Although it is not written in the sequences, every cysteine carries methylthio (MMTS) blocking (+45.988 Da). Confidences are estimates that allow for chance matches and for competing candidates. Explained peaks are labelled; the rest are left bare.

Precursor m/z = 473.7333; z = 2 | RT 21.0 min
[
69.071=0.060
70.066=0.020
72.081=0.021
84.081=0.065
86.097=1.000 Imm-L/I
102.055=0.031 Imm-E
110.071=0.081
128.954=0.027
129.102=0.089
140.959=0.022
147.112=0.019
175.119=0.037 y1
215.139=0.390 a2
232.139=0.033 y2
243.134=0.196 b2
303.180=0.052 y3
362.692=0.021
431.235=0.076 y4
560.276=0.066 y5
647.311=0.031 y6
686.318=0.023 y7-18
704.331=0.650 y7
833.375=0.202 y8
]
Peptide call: IEGSEQAGR (near certain, 99%)
Mods: none
Formula: C37H63N13O16
Share of listed intensity explained: 87%
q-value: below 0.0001
Species: Saccharomyces cerevisiae
Precursor neutral mass: 945.452 Da

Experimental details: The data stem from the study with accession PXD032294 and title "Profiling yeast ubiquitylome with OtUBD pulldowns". Taxonomy: Saccharomyces cerevisiae. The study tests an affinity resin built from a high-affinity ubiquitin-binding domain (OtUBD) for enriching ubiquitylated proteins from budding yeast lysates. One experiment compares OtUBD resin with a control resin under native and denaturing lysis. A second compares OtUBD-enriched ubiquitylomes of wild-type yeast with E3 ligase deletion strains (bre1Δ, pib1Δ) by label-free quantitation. Conditions of this sample: material: whole cell lysate, affinity pulldown eluate; medium: YPD; time: mid-exponential phase. Digestion: trypsin. MS instrument: Q Exactive.